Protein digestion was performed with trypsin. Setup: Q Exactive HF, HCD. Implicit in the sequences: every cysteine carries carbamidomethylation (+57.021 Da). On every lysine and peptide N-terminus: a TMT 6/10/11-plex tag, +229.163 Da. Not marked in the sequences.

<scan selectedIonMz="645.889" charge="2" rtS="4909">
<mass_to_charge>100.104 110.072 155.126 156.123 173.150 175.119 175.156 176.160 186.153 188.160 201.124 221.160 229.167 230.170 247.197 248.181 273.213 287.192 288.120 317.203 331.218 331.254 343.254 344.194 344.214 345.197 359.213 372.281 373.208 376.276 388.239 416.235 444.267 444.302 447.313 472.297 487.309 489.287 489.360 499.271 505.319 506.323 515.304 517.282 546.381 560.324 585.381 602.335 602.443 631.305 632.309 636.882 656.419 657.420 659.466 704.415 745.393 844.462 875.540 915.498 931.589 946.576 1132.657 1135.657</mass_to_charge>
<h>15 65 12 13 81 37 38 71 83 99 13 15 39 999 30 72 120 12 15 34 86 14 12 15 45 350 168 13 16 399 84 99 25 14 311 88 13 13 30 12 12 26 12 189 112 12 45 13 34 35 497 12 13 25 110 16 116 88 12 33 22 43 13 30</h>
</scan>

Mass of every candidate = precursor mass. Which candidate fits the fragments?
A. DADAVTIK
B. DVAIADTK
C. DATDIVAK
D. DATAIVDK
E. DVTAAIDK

C = DATDIVAK. How many b and y ions match? 7 for A, 6 for B, 13 for C, 7 for D and 5 for E.

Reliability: confident, 99%
Peak annotations: 376.276 is y1 +K | 447.313 is y2 +A | 546.381 is y3 +V | 659.466 is y4 +I | 875.540 is y6 +TD | 946.576 is y7 +A | 345.197 is b1 +D | 416.235 is b2 +A | 517.282 is b3 +T | 632.309 is b4 +D | 745.393 is b5 +I | 844.462 is b6 +V | 915.498 is b7 +A | 499.271 is b3-H2O | 317.203 is a1 | 388.239 is a2 | 489.287 is a3 | 636.882 is parent-H2O++ | 288.120 is internal ATD | 230.170 is intact tag